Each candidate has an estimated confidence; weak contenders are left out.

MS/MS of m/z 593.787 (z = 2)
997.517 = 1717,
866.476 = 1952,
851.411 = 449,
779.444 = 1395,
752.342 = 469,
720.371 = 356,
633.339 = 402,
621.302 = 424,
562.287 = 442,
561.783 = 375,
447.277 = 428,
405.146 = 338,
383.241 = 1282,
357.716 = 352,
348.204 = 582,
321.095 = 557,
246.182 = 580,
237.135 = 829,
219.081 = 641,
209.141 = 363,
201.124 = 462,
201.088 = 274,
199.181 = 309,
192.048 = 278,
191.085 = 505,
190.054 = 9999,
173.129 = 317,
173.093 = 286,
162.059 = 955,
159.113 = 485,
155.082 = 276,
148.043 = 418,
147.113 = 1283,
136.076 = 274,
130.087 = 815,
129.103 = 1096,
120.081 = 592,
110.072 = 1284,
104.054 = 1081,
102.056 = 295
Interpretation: [+42.0106]-M[+15.9949]MSGEPLHVK
Certainty: 98%
Explained intensity: 81%
Bonds covered: 6 of 9
Protein: L-serine dehydratase/L-threonine deaminase (SDS, P20132)
Residues: 1-10
Protein's organism: Homo sapiens
Order not fixed by the main ion series: G4-L7
Matched peaks:
102.056: Imm-E
104.054: Imm-M
110.072: Imm-H
129.103: y1-H2O
130.087: y1-NH3
147.113: y1
162.059: a1
190.054: b1
191.085: internal-MS-CO
209.141: internal-HV-CO
219.081: internal-MS
237.135: internal-HV
246.182: y2
321.095: b2
348.204: internal-PLH
383.241: y3
405.146: internal-MSGE
561.783: parent-CH4SO²⁺
562.287: parent-CH4SO²⁺ isotope
779.444: y7
866.476: y8
997.517: y9

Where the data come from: Organism: Homo sapiens. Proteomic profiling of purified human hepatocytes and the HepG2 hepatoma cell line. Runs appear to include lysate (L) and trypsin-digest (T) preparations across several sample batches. The sample: method: Q Exactive, LC-MS/MS. Proteins were subjected to digestion with trypsin. Fragmentation technique: HCD.